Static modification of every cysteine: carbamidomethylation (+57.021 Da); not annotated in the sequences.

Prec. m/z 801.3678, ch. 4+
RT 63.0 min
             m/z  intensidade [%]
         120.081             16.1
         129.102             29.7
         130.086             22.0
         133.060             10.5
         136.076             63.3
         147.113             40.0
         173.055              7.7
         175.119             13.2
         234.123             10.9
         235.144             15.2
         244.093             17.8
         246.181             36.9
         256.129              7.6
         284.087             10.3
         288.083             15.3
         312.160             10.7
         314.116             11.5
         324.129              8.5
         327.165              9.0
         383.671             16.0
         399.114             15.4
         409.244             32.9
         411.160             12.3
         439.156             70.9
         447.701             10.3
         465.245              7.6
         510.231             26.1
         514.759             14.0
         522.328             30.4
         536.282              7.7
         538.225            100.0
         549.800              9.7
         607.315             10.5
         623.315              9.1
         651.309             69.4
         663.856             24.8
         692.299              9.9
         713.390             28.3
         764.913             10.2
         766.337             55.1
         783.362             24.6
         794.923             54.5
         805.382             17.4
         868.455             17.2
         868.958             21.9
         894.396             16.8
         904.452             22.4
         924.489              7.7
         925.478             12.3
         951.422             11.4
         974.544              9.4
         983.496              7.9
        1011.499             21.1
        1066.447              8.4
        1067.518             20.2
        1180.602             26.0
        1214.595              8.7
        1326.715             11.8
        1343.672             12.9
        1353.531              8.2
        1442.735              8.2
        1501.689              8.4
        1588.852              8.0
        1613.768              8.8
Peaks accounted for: y1 147.11 | y2 246.18 | y3 409.24 | y4 522.33 | y9++ 549.80 | y10++ 607.32 | y11 1326.72 | y11++ 663.86 | y12++ 713.39 | y13++ 794.92 | y14++ 868.46 | y15++ 925.48 | y17++ 1011.50 | b2 173.06 | b4 439.16 | b5 538.23 | b6 651.31 | b7 766.34 | b7++ 383.67 | b8 894.40 | b8++ 447.70 | b9 951.42 | b10 1066.45 | b13 1353.53 | y1-H2O 129.10 | y1-NH3 130.09 | y8-H2O 924.49 | b3-H2O 284.09 | a4 411.16 | a5 510.23 | a6 623.32 | int(DQ) 244.09 | int(GDD) 288.08 | int(GEH) 324.13 | int(HVID) 465.25 | imm. F 120.08 | imm. Y 136.08 | y14++ isotope 868.96
Candidates:
1) DGEHVIDQGDDGDNFYVIDRGTFDIYVK (confidence 0.99)
PTMs: none | Chemical formula: C141H204N36O50 | Monoisotopic mass: 3201.4527 Da | Mass error: -3.3 ppm | Bonds covered: 20 of 27 | Species: Homo sapiens | Precursor neutral mass: 3201.442 Da | Order not fixed by the main ion series: D1-G2, E3-H4, G12-D13, R20-D24

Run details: This sample is of Homo sapiens origin. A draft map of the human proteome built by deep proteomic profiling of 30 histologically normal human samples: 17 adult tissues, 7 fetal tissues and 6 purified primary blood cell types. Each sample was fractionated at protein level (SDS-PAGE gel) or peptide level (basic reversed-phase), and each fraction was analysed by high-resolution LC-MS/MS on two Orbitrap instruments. Sample details: clinical group: histologically normal; time: fetal; material: ovary; extract: basic reversed-phase peptide fractionation; method: basic reversed-phase fractionation, LTQ Orbitrap Elite; fraction: 11. Protease: trypsin. Ion dissociation was performed by HCD.